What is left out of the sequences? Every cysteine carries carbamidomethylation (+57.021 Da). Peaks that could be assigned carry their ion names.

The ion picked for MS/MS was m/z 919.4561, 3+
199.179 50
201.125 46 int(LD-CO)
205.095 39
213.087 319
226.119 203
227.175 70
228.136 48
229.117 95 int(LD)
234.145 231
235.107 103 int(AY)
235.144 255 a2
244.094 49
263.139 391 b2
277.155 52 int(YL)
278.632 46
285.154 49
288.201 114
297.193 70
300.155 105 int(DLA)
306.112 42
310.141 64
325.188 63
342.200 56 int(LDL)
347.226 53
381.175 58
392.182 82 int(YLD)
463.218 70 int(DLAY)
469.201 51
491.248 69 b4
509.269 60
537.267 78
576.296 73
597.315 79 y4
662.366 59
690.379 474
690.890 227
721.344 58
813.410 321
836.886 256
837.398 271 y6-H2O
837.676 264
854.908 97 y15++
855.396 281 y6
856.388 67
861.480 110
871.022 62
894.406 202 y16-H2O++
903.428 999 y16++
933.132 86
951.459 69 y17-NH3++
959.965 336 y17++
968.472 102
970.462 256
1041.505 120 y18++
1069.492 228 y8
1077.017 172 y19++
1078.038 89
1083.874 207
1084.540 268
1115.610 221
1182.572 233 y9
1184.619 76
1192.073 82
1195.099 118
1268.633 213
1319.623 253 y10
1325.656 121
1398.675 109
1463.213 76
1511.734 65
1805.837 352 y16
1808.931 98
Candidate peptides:
#1 VYLDLAYLPSGSSAHLVDEEFFQR	secure, 99%
PTMs: none
Chemical formula: C127H186N30O39
Monoisotopic mass: 2755.3493 Da
Protein's organism: Homo sapiens
Neutral mass: 2755.346 Da

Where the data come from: Organism of origin: Homo sapiens. Experimental condition: run type: fraction series; strain: MHCC97H; material: cells; health: hepatocellular carcinoma; method: Q Exactive, data-dependent LC-MS/MS; fraction: fraction 12. Fragmentation: HCD.